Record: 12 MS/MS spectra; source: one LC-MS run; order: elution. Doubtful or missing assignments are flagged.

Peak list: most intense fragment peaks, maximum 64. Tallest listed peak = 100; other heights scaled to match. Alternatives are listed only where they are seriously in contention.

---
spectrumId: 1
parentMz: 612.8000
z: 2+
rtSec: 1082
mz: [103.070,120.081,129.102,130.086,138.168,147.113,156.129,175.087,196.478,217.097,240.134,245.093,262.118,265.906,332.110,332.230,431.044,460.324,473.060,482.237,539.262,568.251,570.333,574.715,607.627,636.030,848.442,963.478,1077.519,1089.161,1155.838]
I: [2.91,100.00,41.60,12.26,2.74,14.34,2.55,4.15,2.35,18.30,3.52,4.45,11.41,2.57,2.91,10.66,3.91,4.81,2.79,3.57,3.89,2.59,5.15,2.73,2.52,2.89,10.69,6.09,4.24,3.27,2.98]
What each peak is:
  147.113 y1
  332.230 y2
  460.324 y3
  848.442 y7
  963.478 y8
  482.237 y8²⁺
  1077.519 y9
  539.262 y9²⁺
  262.118 b2
  129.102 y1-H2O
  130.086 y1-NH3
  245.093 b2-NH3
  332.110 int. SDE
  120.081 imm. F
Rank 1: FNDGSDEKK[Carbamidomethyl]K 70%

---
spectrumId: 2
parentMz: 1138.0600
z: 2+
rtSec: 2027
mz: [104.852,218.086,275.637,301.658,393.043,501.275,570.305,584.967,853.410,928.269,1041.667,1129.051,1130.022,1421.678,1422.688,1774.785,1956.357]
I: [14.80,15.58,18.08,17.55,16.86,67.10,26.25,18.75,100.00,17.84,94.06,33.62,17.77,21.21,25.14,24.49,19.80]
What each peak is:
  501.275 y5
  1421.678 y14
  570.305 b6
  853.410 b9
  1129.051 precursor-NH3²⁺
  1422.688 y14 isotope
Rank 1: GGARVEPADASGTEKAFEPATGR via the M+1 peak 60%

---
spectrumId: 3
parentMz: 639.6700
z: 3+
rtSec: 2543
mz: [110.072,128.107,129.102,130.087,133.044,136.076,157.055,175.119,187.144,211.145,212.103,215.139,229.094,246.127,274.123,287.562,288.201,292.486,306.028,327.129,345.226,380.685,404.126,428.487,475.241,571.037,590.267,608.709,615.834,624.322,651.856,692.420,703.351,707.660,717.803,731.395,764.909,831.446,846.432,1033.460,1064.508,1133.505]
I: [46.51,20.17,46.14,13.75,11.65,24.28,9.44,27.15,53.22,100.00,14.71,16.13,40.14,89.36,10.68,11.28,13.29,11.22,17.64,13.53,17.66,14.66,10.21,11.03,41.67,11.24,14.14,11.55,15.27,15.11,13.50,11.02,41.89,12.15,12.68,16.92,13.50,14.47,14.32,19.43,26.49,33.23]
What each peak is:
  175.119 y1
  475.241 y3
  590.267 y4
  703.351 y5
  831.446 y6
  615.834 y10²⁺
  764.909 y13²⁺
  274.123 b2
  133.044 a1
  246.127 a2
  110.072 imm. H
  136.076 imm. Y
Rank 1: C[Carbamidomethyl]LNNLAASQLKLDHYR via the M+1 peak 95%
Monoisotopic mass: 1914.9734 Da
Bonds covered: 8 of 15
Order not shown by the fragments: C1-L2, N4-A6, A7-L10, H14-Y15

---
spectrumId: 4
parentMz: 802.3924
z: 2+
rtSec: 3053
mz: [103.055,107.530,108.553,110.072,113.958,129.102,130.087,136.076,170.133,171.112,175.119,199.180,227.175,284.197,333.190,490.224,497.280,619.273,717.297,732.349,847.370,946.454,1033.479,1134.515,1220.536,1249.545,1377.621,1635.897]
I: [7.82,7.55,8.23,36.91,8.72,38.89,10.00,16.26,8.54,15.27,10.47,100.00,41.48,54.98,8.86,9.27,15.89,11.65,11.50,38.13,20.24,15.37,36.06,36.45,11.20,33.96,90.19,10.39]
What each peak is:
  175.119 y1
  490.224 y4
  619.273 y5
  732.349 y6
  847.370 y7
  946.454 y8
  1033.479 y9
  1134.515 y10
  1249.545 y11
  1377.621 y13
  227.175 b2
  284.197 b3
  199.180 a2
  171.112 int. LG
Rank 1: ILGADTSVDLEET[Formyl]GR 80%

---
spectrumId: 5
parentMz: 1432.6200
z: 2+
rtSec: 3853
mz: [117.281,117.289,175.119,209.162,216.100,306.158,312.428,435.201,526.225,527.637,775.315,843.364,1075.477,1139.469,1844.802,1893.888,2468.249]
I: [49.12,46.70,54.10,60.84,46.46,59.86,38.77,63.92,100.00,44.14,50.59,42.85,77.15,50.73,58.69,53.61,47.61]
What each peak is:
  175.119 y1
  306.158 y2
  435.201 y3
  1139.469 y9
  1844.802 y15
  775.315 b7
  1075.477 y9-CH4SO
  1893.888 y16-CH4SO
  526.225 b5-H2O
Rank 1: EAQNTC[Carbamidomethyl]AMLTTFNEIDM[Oxidation]SNIQEMR via the M+1 peak 85%
Monoisotopic mass: 2862.2293 Da
Bonds covered: 6 of 23
Order not shown by the fragments: E1-A7, M8-L9, T10-I15, D16-Q21

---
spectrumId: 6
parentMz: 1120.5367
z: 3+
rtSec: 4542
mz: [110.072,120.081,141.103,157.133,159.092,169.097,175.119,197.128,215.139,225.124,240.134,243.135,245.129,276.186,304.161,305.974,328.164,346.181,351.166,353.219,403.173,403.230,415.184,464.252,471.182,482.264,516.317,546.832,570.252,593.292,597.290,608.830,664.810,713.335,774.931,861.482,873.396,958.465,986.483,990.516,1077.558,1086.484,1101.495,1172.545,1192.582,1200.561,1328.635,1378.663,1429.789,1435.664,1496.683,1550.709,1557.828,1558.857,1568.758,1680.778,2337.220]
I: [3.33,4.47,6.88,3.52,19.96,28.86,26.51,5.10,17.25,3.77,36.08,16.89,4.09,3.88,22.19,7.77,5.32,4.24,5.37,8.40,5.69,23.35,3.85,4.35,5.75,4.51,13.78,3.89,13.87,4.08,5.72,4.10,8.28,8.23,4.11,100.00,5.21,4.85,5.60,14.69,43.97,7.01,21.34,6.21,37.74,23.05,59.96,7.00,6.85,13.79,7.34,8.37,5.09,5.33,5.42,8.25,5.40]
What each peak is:
  175.119 y1
  304.161 y2
  403.230 y3
  516.317 y4
  861.482 y7
  990.516 y8
  1077.558 y9
  1192.582 y10
  1378.663 y11
  1435.664 y12
  1550.709 y13
  243.135 b2
  403.173 b3
  873.396 b7
  986.483 b8
  1101.495 b9
  1200.561 b10
  1328.635 b11
  664.810 b11²⁺
  713.335 b12²⁺
  225.124 b2-H2O
  215.139 a2
  141.103 int. PA-CO
  169.097 int. PA
  240.134 int. PAA
  245.129 int. PF
  353.219 int. PAAL
  415.184 int. LEDG
  482.264 int. PAALE
  597.290 int. PAALED
  110.072 imm. H
  120.081 imm. F
  159.092 imm. W
Rank 1: [Acetyl]-TVC[Carbamidomethyl]IYGHLDVQPAALEDGWDSEPFTLVER 65%

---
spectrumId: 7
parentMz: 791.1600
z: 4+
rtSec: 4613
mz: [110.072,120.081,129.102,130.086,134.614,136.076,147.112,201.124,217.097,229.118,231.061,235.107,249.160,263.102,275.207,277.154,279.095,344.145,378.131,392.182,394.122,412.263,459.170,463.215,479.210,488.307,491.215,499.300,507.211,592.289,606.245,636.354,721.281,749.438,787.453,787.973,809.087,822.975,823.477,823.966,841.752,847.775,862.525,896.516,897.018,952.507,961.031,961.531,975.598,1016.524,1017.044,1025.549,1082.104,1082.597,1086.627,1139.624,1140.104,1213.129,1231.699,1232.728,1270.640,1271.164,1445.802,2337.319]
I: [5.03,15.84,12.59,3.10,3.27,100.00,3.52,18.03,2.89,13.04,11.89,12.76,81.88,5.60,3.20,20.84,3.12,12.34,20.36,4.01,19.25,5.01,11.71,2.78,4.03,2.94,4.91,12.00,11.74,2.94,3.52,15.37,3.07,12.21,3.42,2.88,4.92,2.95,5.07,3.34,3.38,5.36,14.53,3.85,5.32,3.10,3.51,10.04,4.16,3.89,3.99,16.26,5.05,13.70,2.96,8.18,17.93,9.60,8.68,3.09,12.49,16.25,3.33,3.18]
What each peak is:
  147.112 y1
  275.207 y2
  412.263 y3
  499.300 y4
  636.354 y5
  749.438 y6
  862.525 y7
  975.598 y8
  488.307 y8²⁺
  1445.802 y13
  787.453 y14²⁺
  822.975 y15²⁺
  896.516 y16²⁺
  961.031 y17²⁺
  1025.549 y18²⁺
  1082.104 y19²⁺
  1139.624 y20²⁺
  1213.129 y21²⁺
  809.087 y21³⁺
  1270.640 y22²⁺
  277.154 b2
  392.182 b3
  507.211 b4
  129.102 y1-H2O
  130.086 y1-NH3
  1086.627 y9-NH3
  952.507 y17-NH3²⁺
  1017.044 y18-NH3²⁺
  249.160 a2
  479.210 a4
  201.124 int. DI-CO
  229.118 int. DI
  231.061 int. DD
  235.107 int. DF-CO
  263.102 int. DF
  279.095 int. YD
  344.145 int. DDI
  394.122 int. YDD
  459.170 int. DDID
  491.215 int. DIDF
  110.072 imm. H
  120.081 imm. F
  136.076 imm. Y
  823.477 y15²⁺ isotope
  897.018 y16²⁺ isotope
  961.531 y17²⁺ isotope
  1082.597 y19²⁺ isotope
Rank 1: LYDDIDFDIEEFAKDVGAQILLHSHKK via the M+2 peak 99%
Monoisotopic mass: 3158.5924 Da
Bonds covered: 21 of 26
Order not shown by the fragments: L1-Y2, D15-Q19

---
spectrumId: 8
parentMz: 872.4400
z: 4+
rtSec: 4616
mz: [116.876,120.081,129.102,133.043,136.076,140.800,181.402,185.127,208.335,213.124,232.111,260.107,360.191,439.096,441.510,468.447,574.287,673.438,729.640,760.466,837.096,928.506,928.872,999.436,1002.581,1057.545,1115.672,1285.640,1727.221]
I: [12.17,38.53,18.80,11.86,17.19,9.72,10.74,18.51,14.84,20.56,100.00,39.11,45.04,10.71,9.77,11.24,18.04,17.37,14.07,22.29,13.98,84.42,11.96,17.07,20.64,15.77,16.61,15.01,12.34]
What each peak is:
  673.438 y6
  760.466 y7
  1002.581 y9
  1115.672 y10
  260.107 b2
  133.043 a1
  232.111 a2
  185.127 int. IA
  120.081 imm. F
  136.076 imm. Y
Rank 1: C[Carbamidomethyl]VFSFDSHC[Carbamidomethyl]QEKPSEYIAAILELSALVSKR via the M+2 peak 60%

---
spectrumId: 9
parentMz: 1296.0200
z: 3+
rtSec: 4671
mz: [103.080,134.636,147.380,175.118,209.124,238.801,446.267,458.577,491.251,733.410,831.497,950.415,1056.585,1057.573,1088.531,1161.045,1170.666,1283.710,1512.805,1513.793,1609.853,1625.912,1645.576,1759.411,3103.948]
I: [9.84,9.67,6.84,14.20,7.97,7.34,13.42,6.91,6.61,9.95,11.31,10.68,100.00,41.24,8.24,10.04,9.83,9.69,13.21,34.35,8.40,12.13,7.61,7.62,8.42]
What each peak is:
  175.118 y1
  446.267 y4
  1056.585 y9
  1283.710 y11
  1512.805 y14
  1625.912 y15
  831.497 b7
  491.251 int. TEFL
Rank 1: IKTEFLVQMQGVGNNNDGTLVLGATNIPWVLDSAIR via the M+2 peak 35%; alternatively IKTEFLVQMQGVGNNN[Deamidated]DGTLVLGATNIPWVLDSAIR via the M+1 peak 5%; alternatively IKTEFLVQMQGVGN[Deamidated]NNDGTLVLGATNIPWVLDSAIR via the M+1 peak 5%; alternatively IKTEFLVQMQGVGNN[Deamidated]NDGTLVLGATNIPWVLDSAIR via the M+1 peak 5%
The 1 Da shift has two readings: isotope or deamidation.

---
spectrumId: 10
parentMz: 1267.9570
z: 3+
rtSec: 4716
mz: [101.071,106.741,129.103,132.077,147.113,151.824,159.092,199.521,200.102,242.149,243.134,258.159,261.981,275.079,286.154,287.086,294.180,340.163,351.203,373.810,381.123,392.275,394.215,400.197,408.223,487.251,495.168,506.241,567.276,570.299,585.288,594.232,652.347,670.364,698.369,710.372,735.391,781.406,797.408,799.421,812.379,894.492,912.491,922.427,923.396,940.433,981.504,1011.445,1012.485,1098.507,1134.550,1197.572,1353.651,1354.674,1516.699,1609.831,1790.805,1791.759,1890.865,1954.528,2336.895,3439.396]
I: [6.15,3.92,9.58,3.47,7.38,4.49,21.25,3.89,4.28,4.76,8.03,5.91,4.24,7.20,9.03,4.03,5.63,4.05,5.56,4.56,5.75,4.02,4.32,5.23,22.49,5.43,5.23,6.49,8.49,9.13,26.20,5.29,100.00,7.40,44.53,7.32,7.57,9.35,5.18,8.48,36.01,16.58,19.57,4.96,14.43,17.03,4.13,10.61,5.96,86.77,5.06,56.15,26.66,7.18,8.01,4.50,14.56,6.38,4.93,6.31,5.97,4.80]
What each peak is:
  147.113 y1
  294.180 y2
  351.203 y3
  408.223 y4
  652.347 y6
  812.379 y7
  940.433 y8
  506.241 y9²⁺
  1098.507 y10
  1197.572 y11
  1353.651 y13
  1516.699 y14
  1790.805 y16
  585.288 b5
  698.369 b6
  799.421 b7
  912.491 b8
  735.391 b14²⁺
  129.103 y1-H2O
  923.396 y8-NH3
  567.276 b5-H2O
  781.406 b7-H2O
  894.492 b8-H2O
  570.299 b11-H2O²⁺
  1609.831 b16-H2O
  1134.550 b21-H2O²⁺
  243.134 a2
  200.102 int. QA
  242.149 int. LQ
  258.159 int. VW-CO
  275.079 int. NC[Carbamidomethyl]
  286.154 int. VW
  381.123 int. C[Carbamidomethyl]YG
  400.197 int. WVN
  495.168 int. NC[Carbamidomethyl]YG
  101.071 imm. Q
  159.092 imm. W
Rank 1: [Acetyl]-DIDKAITISSALQAGTVWVNC[Carbamidomethyl]YGVVSAQC[Carbamidomethyl]PFGGFK 75%; alternatively DIDK[Acetyl]AITISSALQAGTVWVNC[Carbamidomethyl]YGVVSAQC[Carbamidomethyl]PFGGFK 10%
Too few site-determining ions to place the modification firmly.

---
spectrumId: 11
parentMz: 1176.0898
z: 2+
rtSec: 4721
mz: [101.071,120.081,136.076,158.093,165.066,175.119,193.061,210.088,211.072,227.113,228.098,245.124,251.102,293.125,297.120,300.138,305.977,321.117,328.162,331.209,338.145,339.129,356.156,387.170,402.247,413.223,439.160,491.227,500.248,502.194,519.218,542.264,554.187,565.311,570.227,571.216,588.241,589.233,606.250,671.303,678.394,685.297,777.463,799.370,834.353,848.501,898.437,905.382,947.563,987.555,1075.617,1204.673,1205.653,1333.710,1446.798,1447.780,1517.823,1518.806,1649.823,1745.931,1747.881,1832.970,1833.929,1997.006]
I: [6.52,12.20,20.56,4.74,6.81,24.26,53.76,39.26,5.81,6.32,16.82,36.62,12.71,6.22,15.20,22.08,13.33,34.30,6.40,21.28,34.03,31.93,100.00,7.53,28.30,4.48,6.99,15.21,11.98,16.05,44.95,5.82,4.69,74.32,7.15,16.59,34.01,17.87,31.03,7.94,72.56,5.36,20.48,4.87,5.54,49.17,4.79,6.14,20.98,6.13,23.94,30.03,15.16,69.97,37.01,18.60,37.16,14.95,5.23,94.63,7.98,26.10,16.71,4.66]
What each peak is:
  175.119 y1
  331.209 y3
  402.247 y4
  565.311 y5
  678.394 y6
  777.463 y7
  848.501 y8
  947.563 y9
  1075.617 y10
  1204.673 y11
  1333.710 y12
  1446.798 y13
  1517.823 y14
  1745.931 y16
  1832.970 y17
  228.098 b2
  356.156 b3
  519.218 b4
  606.250 b5
  834.353 b7
  905.382 b8
  158.093 y1-NH3
  210.088 b2-H2O
  211.072 b2-NH3
  338.145 b3-H2O
  339.129 b3-NH3
  502.194 b4-NH3
  588.241 b5-H2O
  685.297 b6-H2O
  328.162 a3
  491.227 a4
  251.102 int. YS
  300.138 int. PMA
  387.170 int. SPMA
  413.223 int. PMAI
  542.264 int. PMAIE
  671.303 int. PMAIEE
  101.071 imm. Q
  136.076 imm. Y
Rank 1: [Acetyl]-QGQYSPMAIEEQVAVIYAGVR 70%

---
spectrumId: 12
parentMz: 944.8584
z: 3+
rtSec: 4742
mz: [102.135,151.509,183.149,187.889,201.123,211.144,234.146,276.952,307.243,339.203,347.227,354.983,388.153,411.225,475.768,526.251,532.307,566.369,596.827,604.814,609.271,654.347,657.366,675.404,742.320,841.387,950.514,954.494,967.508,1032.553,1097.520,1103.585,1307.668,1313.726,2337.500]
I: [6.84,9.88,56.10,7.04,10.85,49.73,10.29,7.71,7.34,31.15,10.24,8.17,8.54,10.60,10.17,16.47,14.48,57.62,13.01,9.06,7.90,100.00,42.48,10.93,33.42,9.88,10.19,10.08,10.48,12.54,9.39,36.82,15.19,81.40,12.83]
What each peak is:
  234.146 y2
  347.227 y3
  675.404 y6
  1032.553 y9
  1103.585 y10
  1313.726 y12
  657.366 y12²⁺
  211.144 b2
  339.203 b3
  566.369 b5
  950.514 b9
  475.768 b9²⁺
  532.307 b10²⁺
  596.827 b11²⁺
  1307.668 b12
  654.347 b12²⁺
  183.149 a2
  201.123 int. LS
  411.225 int. PLAE
  526.251 int. PLAED
Rank 1: [Delta:H(2)C(2)]-LAQKVPTADLEDVLPLAEDITNILSK 85%
Monoisotopic mass: 2831.5532 Da
Bonds covered: 13 of 25
Order not shown by the fragments: L1-A2, K4-V5, P6-D9, V13-L14, P15-L16, E18-I20, T21-I23, S25-K26

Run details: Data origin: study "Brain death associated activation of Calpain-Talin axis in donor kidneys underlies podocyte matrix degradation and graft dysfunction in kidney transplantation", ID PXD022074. The sample was taken from Homo sapiens. The sample: run type: fraction series; material: kidney cortex biopsy, pooled; fraction: gel slice 13. Proteolytic enzyme: trypsin. Measurements were performed with Q Exactive HF as the instrument.